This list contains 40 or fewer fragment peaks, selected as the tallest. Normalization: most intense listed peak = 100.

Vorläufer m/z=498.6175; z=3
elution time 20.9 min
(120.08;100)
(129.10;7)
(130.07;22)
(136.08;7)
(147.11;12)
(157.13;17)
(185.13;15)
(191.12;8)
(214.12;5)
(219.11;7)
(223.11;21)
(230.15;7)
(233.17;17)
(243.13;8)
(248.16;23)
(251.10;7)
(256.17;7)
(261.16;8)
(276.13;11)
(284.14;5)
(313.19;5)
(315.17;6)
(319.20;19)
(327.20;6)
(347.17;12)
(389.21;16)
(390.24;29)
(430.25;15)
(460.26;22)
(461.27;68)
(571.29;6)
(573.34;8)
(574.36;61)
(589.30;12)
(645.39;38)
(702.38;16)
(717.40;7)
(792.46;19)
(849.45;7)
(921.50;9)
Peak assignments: [(120.08, "immonium F"), (461.27, "y5"), (574.36, "y6"), (645.39, "y7"), (390.24, "y4"), (248.16, "y2"), (460.26, "b4"), (319.20, "y3"), (792.46, "y8"), (157.13, "internal-AL-28"), (233.17, "a2"), (702.38, "b6"), (389.21, "b3"), (185.13, "internal-AL"), (347.17, "internal-FQA"), (147.11, "y1"), (276.13, "internal-FQ"), (921.50, "y9"), (261.16, "b2"), (243.13, "internal-LE"), (573.34, "b5"), (191.12, "internal-FA-28"), (129.10, "y1-18"), (849.45, "b7"), (219.11, "internal-FA"), (256.17, "internal-ALA"), (230.15, "y2-18"), (327.20, "internal-ALAA"), (315.17, "internal-AAAT"), (214.12, "internal-AAA"), (313.19, "internal-QAL")]
Likeliest peptide: IFQALEFALAAATK [near certain]
PTMs: none
Calculated mass: 1492.8290 Da
Matched intensity: 85%
Backbone bonds with an ion: 12 of 13
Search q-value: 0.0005
Precursor neutral mass: 1492.831 Da
Order not shown by the fragments: I1-F2

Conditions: The protein sample was treated with trypsin for digestion. Spectrometer: Q Exactive HF.